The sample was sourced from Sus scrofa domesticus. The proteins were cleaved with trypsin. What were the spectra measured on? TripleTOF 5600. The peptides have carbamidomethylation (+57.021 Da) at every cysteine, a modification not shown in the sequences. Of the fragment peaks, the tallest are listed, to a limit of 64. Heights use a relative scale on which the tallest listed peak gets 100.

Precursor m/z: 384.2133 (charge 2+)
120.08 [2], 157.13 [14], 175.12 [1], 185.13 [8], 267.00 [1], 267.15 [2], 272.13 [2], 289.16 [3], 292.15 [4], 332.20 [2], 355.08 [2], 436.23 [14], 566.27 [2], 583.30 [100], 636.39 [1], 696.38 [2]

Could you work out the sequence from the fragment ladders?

Taking the precursor at m/z 384.2133 with its charge of 2+, we get a neutral mass of 766.412 Da.

y ions, from the C-terminus, starting at water plus a proton (19.018):
y1 175.12: +156.10 = R
y(n) 289.16: +114.04 = tentatively N, or G + G
y(n) 436.23: +147.07 = F
y(n) 583.30: +147.07 = F
y(n) 696.38: +113.08 = L/I
Delta mass, final y ion to intact peptide (MH+): 71.04 = A

With a proton (1.007) as the starting point, the b ladder from the N-terminus reads:
b2 185.13: +184.12 = a gap that may be A + L/I (this step gives no order)
b3 332.20: +147.07 = F

So far the sequence reads ALFF(114.04 Da)R, with masses in place of the unread parts. L stands for leucine or isoleucine, which have the same mass.

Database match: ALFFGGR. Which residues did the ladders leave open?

114.04 = GG (calculated 114.043)
Calculated mass 766.413 Da; observed 766.412 Da.

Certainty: confident
Annotation: y1 = 175.12; y3 = 289.16; y4 = 436.23; y5 = 583.30; y5(2+) = 292.15; y6 = 696.38; b2 = 185.13; b3 = 332.20; y3-NH3 = 272.13; y5-NH3 = 566.27; a2 = 157.13; imm(F) = 120.08